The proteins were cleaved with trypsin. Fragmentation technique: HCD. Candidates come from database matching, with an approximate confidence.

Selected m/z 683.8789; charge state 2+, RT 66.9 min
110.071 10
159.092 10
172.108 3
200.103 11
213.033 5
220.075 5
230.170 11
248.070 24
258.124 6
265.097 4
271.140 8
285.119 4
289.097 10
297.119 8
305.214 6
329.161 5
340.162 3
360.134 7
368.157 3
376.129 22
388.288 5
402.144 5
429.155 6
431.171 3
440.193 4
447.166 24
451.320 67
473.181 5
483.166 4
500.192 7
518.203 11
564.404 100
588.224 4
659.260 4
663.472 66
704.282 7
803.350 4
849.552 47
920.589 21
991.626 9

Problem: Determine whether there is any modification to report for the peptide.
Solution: Yes, it has carbamidomethylation on C2 and a TMTpro tag on K9.

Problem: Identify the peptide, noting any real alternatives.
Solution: SC[Carbamidomethyl]QAAWVLK[TMTpro] [99%]

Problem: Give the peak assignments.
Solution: 451.320 -> y(1); 564.404 -> y(2); 663.472 -> y(3); 849.552 -> y(4); 920.589 -> y(5); 991.626 -> y(6); 248.070 -> b(2); 376.129 -> b(3); 447.166 -> b(4); 518.203 -> b(5); 704.282 -> b(6); 803.350 -> b(7); 429.155 -> b(4)-H2O; 500.192 -> b(5)-H2O; 220.075 -> a(2); 172.108 -> int QA-CO; 200.103 -> int QA; 258.124 -> int AW; 271.140 -> int QAA; 289.097 -> int C[Carbamidomethyl]Q; 329.161 -> int AAW; 360.134 -> int C[Carbamidomethyl]QA; 431.171 -> int C[Carbamidomethyl]QAA; 159.092 -> imm(W); 305.214 -> cleaved tag

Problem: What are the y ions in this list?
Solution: y1, y2, y3, y4, y5 and y6.

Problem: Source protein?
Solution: Long-chain fatty acid transport protein 5 (Slc27a5, Q4LDG0, Mus musculus), residues 151 to 159.

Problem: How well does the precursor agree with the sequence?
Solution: A theoretical m/z of 683.8772 puts the error at +2.4 ppm.